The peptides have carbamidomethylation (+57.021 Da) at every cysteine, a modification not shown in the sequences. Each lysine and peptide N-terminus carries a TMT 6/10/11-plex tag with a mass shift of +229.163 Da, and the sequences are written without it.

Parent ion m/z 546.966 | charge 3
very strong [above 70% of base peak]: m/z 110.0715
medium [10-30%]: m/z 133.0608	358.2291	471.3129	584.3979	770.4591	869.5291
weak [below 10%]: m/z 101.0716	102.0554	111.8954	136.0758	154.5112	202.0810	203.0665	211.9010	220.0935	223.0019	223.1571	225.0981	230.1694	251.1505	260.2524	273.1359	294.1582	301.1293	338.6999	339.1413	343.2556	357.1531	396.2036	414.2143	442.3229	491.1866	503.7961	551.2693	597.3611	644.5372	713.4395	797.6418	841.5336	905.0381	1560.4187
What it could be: {"QILEGVHYLHSN": "firm"}
Bonds covered: 10 of 11; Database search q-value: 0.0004; Species: Homo sapiens; Termini: one end was not made by the enzyme
Fragment matches: {"Imm-Q": 101.0716, "Imm-E": 102.0554, "Imm-H": 110.0715, "y1+": 133.0608, "Imm-Y": 136.0758, "y2-H2O+": 202.0810, "y2-NH3+": 203.0665, "y2+": 220.0935, "int(LH-CO)": 223.1571, "int(HS)": 225.0981, "intact tag": 230.1694, "int(LH)": 251.1505, "int(HY-CO)": 273.1359, "int(GVH)": 294.1582, "int(HY)": 301.1293, "y3-H2O+": 339.1413, "y3+": 357.1531, "b1+": 358.2291, "int(HYL)": 414.2143, "b2+": 471.3129, "b7++": 503.7961, "int(HYLH)": 551.2693, "b3+": 584.3979, "b4+": 713.4395, "b5+": 770.4591, "a6+": 841.5336, "b6+": 869.5291}

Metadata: Sample from Homo sapiens. Sample conditions: material: lysate mix of HEK293, K-562, HepG2 cells and placenta; method: kinobeads pull-down, TMT labelled. Digest: trypsin.